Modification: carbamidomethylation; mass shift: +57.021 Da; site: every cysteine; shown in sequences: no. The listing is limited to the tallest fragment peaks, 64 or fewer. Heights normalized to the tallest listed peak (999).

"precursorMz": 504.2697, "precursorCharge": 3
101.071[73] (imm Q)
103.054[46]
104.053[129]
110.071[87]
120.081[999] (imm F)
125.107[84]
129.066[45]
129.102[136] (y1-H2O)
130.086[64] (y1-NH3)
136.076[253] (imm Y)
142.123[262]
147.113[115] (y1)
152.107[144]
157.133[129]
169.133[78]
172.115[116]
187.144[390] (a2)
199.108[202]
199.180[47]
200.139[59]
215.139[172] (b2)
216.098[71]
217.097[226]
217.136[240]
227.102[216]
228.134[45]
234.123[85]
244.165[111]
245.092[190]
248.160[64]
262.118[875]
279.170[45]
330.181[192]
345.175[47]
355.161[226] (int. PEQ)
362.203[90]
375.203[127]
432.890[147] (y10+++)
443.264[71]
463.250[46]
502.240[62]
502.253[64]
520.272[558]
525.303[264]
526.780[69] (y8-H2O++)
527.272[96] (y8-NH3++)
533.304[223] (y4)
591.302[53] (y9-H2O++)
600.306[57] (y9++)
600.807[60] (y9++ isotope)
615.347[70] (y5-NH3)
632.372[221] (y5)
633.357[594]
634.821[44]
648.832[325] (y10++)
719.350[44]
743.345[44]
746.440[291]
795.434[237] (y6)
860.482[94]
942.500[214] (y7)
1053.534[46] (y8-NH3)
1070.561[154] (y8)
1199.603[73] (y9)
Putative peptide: LTPEQFYVTREK 99%
Formula: C69H107N17O21
Monoisotopic mass: 1509.7827 Da
Precursor mass error: +3.0 ppm
Cleavages seen: 8 of 11
Source protein: Methionine-R-sulfoxide reductase B2, mitochondrial (MSRB2, Q9Y3D2)
Protein positions: 58-69
Protein's organism: Homo sapiens
Neutral mass: 1509.787 Da
Stretches of unproven order: L1-T2, T9-E11

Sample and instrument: organism=Homo sapiens. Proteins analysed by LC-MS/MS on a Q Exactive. Sample conditions: method: Q Exactive, LC-MS/MS. Cleaved with trypsin. The experiment used HCD for fragmentation.